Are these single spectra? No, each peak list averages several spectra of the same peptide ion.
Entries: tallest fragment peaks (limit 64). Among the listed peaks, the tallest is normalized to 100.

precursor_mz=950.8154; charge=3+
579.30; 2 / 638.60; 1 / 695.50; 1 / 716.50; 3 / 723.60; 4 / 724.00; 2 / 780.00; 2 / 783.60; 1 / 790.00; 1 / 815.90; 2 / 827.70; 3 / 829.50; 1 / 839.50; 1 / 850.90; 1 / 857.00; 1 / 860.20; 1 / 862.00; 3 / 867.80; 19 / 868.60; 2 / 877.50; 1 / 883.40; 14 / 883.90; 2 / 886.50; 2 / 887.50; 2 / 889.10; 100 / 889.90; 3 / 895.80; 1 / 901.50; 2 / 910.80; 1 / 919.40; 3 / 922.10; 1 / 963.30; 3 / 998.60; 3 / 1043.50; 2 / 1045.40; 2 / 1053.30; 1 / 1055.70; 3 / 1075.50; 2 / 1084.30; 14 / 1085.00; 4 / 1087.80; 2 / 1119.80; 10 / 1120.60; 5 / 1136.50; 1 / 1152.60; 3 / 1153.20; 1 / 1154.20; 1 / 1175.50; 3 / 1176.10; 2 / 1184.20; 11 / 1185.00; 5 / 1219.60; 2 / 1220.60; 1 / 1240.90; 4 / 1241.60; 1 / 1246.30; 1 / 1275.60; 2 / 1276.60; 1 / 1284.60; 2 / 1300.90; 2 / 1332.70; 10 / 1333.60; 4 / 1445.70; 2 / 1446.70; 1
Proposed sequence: SVPSIEAGNAASHAIGLGQM(+15.99)NLHGYLAR - high, 99%
Elemental formula: C122H196N38O39S
Calculated monoisotopic mass: 2849.4243 Da
Bond coverage: 11 of 27
Protein: Ribonucleoside-diphosphate reductase 2 subunit alpha (nrdE, P39452)
Position in protein: 453-480
Order taken from the database: S1-V2, P3-S4, A11-S12, H13-L22, G24-R28
Interpreted peaks: y26^3+ at 889.10, y21^2+ at 1084.30, y23^2+ at 1184.20, y22^2+ at 1119.80, y26^2+ at 1332.70, y24^2+ at 1240.90, y6 at 716.50, y19^2+ at 998.60, y20^2+ at 1055.70, y18^2+ at 963.30, y5 at 579.30, y16^2+ at 883.90

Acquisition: This sample is of Escherichia coli origin. Fragmentation type: CID. Expect fragment mass errors of up to 0.5 m/z.